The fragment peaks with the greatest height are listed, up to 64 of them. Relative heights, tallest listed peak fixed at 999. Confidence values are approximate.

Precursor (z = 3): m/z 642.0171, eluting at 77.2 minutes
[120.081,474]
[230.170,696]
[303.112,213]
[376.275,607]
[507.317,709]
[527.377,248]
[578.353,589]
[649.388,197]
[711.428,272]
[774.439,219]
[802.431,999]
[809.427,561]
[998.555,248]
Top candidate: [+229.1629]-LLADC[+57.0215]ITVC[+57.0215]AAMK[+229.1629] (confidence 99%)
Molecular formula: C77[13C]8H148N18[15N]2O23S3 | Backbone bonds with an ion: 7 of 12 | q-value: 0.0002 | Measured neutral mass: 1923.029 Da | Order not fixed by the main ion series: L1-A3, D4-C5, I6-V8
Labelled peaks: 230.170 = intact tag; 303.112 = internal-C[+57.0215]AA; 376.275 = y1; 507.317 = y2; 527.377 = b3; 578.353 = y3; 649.388 = y4; 774.439 = a5; 802.431 = b5; 809.427 = y5; 998.555 = b7-H2O

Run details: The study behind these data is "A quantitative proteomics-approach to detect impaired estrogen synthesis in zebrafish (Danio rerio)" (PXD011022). The material is from Danio rerio. Conditions of this sample: material: liver; time: 21 days exposure. Enzyme: trypsin. Tandem mass spectra were obtained on Q Exactive.